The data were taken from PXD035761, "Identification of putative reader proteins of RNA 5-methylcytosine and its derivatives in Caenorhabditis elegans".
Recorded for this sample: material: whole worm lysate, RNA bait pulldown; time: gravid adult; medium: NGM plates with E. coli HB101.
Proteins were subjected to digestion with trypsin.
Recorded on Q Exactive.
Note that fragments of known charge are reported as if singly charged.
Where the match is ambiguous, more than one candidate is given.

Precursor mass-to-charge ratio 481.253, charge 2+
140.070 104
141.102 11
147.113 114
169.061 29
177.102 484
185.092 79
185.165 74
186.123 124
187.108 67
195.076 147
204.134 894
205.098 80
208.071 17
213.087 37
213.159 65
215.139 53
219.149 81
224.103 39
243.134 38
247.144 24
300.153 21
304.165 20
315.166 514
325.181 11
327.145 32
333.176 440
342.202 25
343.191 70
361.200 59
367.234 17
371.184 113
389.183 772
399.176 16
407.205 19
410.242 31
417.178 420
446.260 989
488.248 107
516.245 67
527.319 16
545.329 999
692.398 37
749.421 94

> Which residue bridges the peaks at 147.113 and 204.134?
Spacing 57.021 -> glycine (G), residue mass 57.021.

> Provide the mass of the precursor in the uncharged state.
Computed: 960.491 Da. Method: (m/z − 1.00728) × 2.

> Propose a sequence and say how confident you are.
(pyro)-QTGFVLEGK
Confidence: 0.99

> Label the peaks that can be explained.
545.329 is y5, 446.260 is y4, 204.134 is y2, 389.183 is a4, 315.166 is y3-H2O, 177.102 is internal GF-CO, 333.176 is y3, 417.178 is b4, 195.076 is b2-H2O, 186.123 is y2-H2O, 147.113 is y1, 488.248 is a5, 749.421 is y7, 219.149 is internal FV-CO, 205.098 is internal GF, 185.092 is a2, 185.165 is internal VL-CO, 516.245 is b5, 187.108 is y2-NH3, 213.159 is internal VL, 215.139 is internal LE-CO, 243.134 is internal LE, 692.398 is y6, 213.087 is b2, 342.202 is internal VLE, 247.144 is internal FV, 300.153 is internal LEG, 304.165 is internal GFV, 527.319 is y5-H2O

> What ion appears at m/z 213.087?
m/z 213.087 is labelled b2, which refers to the first 2 residues (QT), charge 1+.

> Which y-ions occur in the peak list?
y1, y2, y3, y4, y5, y6 and y7.

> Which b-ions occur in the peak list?
b2, b4 and b5.